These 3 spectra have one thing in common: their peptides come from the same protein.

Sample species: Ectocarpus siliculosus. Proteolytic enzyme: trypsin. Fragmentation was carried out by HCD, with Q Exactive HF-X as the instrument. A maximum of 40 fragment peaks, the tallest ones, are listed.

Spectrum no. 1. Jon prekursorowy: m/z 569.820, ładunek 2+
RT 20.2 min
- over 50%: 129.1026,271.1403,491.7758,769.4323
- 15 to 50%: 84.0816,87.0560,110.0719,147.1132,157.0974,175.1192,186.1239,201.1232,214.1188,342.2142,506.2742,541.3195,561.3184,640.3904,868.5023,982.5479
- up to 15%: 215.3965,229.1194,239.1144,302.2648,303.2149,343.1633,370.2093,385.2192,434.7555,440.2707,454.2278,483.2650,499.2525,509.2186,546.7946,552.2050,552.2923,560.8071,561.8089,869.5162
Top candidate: GVNVEVTHRK [99%]
Matched peaks: y1 147.1132 | y2 303.2149 | y3 440.2707 | y4 541.3195 | y5 640.3904 | y6 769.4323 | y6^2 385.2192 | y7 868.5023 | y7^2 434.7555 | y8 982.5479 | y8^2 491.7758 | b2 157.0974 | b3 271.1403 | b4 370.2093 | b5 499.2525 | y8-NH3^2 483.2650 | a2 129.1026 | a4 342.2142 | int. VN-CO 186.1239 | int. VT 201.1232 | int. VN 214.1188 | int. VE 229.1194 | int. TH 239.1144 | int. NVE 343.1633 | Imm-K-NH3 84.0816 | Imm-N 87.0560 | Imm-H 110.0719

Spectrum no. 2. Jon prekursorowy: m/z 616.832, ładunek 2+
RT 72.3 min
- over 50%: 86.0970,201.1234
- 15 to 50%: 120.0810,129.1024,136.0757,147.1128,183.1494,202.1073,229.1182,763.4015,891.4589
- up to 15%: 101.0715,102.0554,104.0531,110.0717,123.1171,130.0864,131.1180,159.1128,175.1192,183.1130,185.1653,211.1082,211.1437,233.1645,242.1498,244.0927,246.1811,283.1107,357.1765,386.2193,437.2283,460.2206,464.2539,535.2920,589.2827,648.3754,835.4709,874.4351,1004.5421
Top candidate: EVIQDLASMVK [99%]
Matched peaks: y1 147.1128 | y2 246.1811 | y4 464.2539 | y5 535.2920 | y6 648.3754 | y7 763.4015 | y8 891.4589 | y9 1004.5421 | b2 229.1182 | y1-H2O 129.1024 | y1-NH3 130.0864 | y8-NH3 874.4351 | y8-H2O^2 437.2283 | b2-H2O 211.1082 | a1 102.0554 | a2 201.1234 | int. IQ 242.1498 | int. QD 244.0927 | int. IQD 357.1765 | Imm-L/I 86.0970 | Imm-Q 101.0715 | Imm-M 104.0531

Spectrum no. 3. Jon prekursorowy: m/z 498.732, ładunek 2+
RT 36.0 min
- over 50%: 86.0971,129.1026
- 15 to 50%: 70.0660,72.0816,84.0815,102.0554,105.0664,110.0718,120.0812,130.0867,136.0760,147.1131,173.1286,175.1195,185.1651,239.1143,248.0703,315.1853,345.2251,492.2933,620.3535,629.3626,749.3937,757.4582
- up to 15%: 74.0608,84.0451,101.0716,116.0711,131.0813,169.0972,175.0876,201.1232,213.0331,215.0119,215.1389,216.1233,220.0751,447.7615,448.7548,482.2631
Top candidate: SC(+57.02)EQFGIR [99%]
Matched peaks: y1 175.1195 | y3 345.2251 | y4 492.2933 | y5 620.3535 | y6 749.3937 | b2 248.0703 | a2 220.0751 | Imm-E-H2O 84.0451 | Imm-L/I 86.0971 | Imm-Q 101.0716 | Imm-E 102.0554 | Imm-F 120.0812

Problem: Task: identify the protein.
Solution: Argonaute 1 (AGO1, D7FQK3).

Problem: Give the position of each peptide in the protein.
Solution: GVNVEVTHRK (358-367), SCEQFGIR (481-488), EVIQDLASMVK (743-753).

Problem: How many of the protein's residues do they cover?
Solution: The coverage comes to 29 of 966 residues, or 3%.